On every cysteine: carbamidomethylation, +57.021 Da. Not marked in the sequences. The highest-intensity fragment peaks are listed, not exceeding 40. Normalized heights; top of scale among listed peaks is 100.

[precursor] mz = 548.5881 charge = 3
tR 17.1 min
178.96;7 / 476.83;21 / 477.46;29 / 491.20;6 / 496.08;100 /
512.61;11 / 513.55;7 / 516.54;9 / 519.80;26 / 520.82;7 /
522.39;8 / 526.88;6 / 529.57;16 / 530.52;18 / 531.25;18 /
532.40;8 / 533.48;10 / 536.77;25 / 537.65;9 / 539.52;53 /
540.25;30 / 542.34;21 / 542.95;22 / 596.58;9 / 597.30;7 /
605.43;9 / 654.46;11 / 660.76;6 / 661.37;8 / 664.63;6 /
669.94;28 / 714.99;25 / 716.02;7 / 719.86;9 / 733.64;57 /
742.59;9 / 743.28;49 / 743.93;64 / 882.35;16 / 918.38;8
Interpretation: SAFEQQHHHLLHC, 99%
Calculated mass: 1642.7423 Da
Intensity explained: 43%
Neutral mass: 1642.742 Da
Specificity: one end was not made by the enzyme
Order not shown by the fragments: L10-H12
Peak labels:
- 178.96: y1
- 542.34: y4
- 477.46: y7^2+
- 605.43: y9^2+
- 669.94: y10^2+
- 743.28: y11^2+
- 496.08: y11^3+
- 519.80: y12^3+
- 733.64: b12^2+
- 660.76: y10-H2O^2+
- 661.37: y5-H2O or y10-NH3^2+

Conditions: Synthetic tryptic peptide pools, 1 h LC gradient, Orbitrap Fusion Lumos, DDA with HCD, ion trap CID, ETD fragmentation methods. Recorded for this sample: run type: standard; material: synthetic tryptic peptide pool. Dissociation method: CID. Expect fragment mass errors of up to 0.5 m/z. Material: synthetic peptides.